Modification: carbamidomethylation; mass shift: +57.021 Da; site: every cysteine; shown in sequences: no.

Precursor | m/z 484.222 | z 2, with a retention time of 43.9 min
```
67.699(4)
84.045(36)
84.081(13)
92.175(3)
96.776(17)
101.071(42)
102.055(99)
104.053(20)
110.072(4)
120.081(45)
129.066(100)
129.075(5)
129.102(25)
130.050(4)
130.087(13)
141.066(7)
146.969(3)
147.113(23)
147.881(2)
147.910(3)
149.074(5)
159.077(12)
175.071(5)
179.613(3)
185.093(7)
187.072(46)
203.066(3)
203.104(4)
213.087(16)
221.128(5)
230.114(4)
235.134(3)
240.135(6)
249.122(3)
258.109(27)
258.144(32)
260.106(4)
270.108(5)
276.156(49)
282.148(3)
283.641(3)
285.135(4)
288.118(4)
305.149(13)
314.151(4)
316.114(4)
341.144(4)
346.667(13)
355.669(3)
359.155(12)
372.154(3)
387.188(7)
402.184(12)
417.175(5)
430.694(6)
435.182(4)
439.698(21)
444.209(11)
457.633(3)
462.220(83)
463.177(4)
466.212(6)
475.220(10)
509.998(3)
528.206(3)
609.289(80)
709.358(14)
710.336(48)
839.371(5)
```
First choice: AGETFGEEK
How sure: almost certain, 99%
Modifications: none
Molecular formula: C41H62N10O17
Calculated mass: 966.4294 Da
Protein: Phosphoenolpyruvate-protein phosphotransferase (ptsI, P08839)
Organism: Escherichia coli
Measured neutral mass: 966.429 Da
Peak identities:
84.045 imm E-H2O
84.081 imm K-NH3
101.071 a2
102.055 imm E
120.081 imm F
129.066 b2
129.102 y1-H2O
130.087 y1-NH3
147.113 y1
159.077 int(GE-CO)
187.072 int(GE)
221.128 int(TF-CO)
230.114 a3
249.122 int(TF)
258.109 b3
258.144 y2-H2O
270.108 int(GET-H2O)
276.156 y2
288.118 int(GET)
305.149 y5++
316.114 int(GEE)
341.144 b4-H2O
346.667 y6-H2O++
355.669 y6++
359.155 b4
387.188 y3-H2O
439.698 y8-H2O++
444.209 y4-H2O
462.220 y4
475.220 precursor-H2O++
609.289 y5
710.336 y6
839.371 y7

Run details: The study covers Escherichia coli and Bacillus subtilis subsp. subtilis 6051-HGW. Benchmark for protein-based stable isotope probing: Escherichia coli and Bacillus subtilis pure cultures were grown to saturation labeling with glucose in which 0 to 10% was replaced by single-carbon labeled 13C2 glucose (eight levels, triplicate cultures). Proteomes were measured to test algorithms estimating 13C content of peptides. Sample conditions: strain: K12; material: cells; medium: M9 minimal medium with glucose; treatment: glucose-2-13C labeling; dose: 0% 13C2 glucose (natural abundance). Digestion protease: trypsin. The instrument was Q Exactive Plus, and the fragmentation method was HCD.